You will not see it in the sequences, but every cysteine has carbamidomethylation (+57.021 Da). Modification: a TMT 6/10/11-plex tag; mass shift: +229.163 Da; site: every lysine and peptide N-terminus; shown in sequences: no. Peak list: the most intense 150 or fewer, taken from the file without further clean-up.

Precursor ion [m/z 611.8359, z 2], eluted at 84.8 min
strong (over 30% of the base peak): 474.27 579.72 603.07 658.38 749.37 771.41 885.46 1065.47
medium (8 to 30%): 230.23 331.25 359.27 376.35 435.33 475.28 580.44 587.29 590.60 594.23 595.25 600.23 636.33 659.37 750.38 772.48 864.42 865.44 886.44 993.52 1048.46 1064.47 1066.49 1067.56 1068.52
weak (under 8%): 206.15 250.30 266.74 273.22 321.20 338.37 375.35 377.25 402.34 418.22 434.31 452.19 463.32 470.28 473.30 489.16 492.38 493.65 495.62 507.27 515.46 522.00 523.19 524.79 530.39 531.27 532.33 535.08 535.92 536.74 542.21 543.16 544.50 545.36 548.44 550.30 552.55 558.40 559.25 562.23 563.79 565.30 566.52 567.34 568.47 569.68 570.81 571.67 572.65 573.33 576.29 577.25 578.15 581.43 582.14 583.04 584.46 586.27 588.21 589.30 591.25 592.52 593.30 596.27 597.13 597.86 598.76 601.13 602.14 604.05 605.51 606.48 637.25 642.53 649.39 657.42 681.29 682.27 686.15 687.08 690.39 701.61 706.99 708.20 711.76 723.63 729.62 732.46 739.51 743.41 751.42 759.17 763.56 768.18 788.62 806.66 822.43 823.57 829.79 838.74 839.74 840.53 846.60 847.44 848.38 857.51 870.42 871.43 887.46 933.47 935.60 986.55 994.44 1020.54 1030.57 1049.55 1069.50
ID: EDIALNYR, probability 99%
PTMs: only the fixed ones
Elemental formula: C51[13C]4H88N13[15N]O17
Mass error: +1.3 ppm
Share of listed intensity explained: 45%
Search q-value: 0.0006
Protein match: Neutrophil cytosol factor 4 (NCF4, Q15080)
Position in protein: 281-288
Protein's organism: Homo sapiens
Observed mass: 1221.657 Da
Ions assigned:
m/z 331.25: a1
m/z 359.27: b1
m/z 452.19: y3
m/z 474.27: b2
m/z 475.28: b2 M+1
m/z 565.30: y4
m/z 587.29: b3
m/z 588.21: b3 M+1
m/z 603.07: precursor-H2O++
m/z 636.33: y5
m/z 637.25: y5 M+1
m/z 658.38: b4
m/z 659.37: b4 M+1
m/z 749.37: y6
m/z 750.38: y6 M+1
m/z 771.41: b5
m/z 772.48: b5 M+1
m/z 847.44: y7-NH3
m/z 848.38: y7-NH3 M+1
m/z 864.42: y7
m/z 865.44: y7 M+1
m/z 885.46: b6
m/z 886.44: b6 M+1
m/z 1048.46: b7
m/z 1049.55: b7 M+1

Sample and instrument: Taxonomy: Homo sapiens. Cleaved with trypsin. Ions fragmented via CID. Fragment masses are of low resolution, good to about 0.5 m/z.